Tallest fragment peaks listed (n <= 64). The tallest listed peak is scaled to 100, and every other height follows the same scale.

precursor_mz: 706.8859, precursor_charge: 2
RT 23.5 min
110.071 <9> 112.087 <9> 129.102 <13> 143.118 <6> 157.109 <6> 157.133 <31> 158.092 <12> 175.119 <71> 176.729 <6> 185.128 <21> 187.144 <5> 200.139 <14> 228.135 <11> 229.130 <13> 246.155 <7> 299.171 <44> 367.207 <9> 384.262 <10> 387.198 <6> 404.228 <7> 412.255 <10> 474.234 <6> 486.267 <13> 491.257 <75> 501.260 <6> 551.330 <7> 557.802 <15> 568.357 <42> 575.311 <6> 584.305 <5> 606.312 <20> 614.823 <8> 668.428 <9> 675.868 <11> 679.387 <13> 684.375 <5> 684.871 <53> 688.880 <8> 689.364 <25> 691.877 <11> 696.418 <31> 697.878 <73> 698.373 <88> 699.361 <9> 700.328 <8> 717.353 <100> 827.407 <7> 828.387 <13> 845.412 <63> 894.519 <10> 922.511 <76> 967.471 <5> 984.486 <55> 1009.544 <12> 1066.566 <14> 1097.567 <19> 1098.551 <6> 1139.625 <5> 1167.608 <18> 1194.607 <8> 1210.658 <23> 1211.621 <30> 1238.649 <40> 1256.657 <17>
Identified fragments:
175.119,y1
246.155,y2
404.228,y4
491.257,y5
717.353,y7
845.412,y8
501.260,y9^2
557.802,y10^2
614.823,y11^2
185.128,b2
299.171,b3
412.255,b4
568.357,b5
696.418,b6
922.511,b8
1009.544,b9
1066.566,b10
1167.608,b11
584.305,b11^2
1238.649,b12
157.109,y1-H2O
158.092,y1-NH3
229.130,y2-NH3
387.198,y4-NH3
474.234,y5-NH3
700.328,y7-NH3
827.407,y8-H2O
828.387,y8-NH3
984.486,y9-NH3
1097.567,y10-NH3
1211.621,y11-NH3
606.312,y11-NH3^2
551.330,b5-NH3
679.387,b6-NH3
157.133,a2
384.262,a4
894.519,a8
1139.625,a11
1210.658,a12
697.878,precursor-H2O^2
698.373,precursor-NH3^2
200.139,internal-LN-CO
228.135,internal-LN
112.087,R-NH3 immonium
ID: ALNIRQPESGTAR (99%)
Theoretical neutral mass: 1411.7532 Da
Error: +2.9 ppm
Explained intensity: 83%
Bond coverage: 10 of 12
Peptide ends: one end was not made by the enzyme
Order not fixed by the main ion series: A1-L2, P7-E8

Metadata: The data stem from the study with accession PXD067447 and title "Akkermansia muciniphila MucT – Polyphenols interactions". Material from Akkermansia muciniphila ATCC BAA-835 was analysed. Sample conditions: strain: MucT (ATCC BAA-835); material: cells; medium: basal medium; treatment: vehicle control; time: 21 h. Cleavage enzyme: trypsin. The instrument was Orbitrap Exploris 480, and the fragmentation method was HCD.